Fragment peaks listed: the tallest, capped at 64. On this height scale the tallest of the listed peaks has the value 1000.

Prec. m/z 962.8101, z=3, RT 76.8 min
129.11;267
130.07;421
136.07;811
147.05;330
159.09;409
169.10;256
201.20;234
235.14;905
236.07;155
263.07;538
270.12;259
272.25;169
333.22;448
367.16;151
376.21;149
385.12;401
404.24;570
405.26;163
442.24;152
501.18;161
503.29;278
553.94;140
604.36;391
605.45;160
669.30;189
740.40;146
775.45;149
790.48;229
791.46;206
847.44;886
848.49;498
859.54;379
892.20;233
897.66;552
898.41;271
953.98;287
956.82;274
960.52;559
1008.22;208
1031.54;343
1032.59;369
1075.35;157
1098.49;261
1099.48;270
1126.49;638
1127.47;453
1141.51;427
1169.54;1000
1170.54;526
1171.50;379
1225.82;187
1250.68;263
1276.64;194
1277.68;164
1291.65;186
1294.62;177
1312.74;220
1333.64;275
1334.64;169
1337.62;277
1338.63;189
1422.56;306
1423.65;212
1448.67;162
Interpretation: unknown
Precursor neutral mass: 2885.408 Da

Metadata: For digestion, trypsin was used. Fragment spectra were generated by HCD and measured on Orbitrap Fusion. The fragment scans are low resolution (about ±0.5 m/z).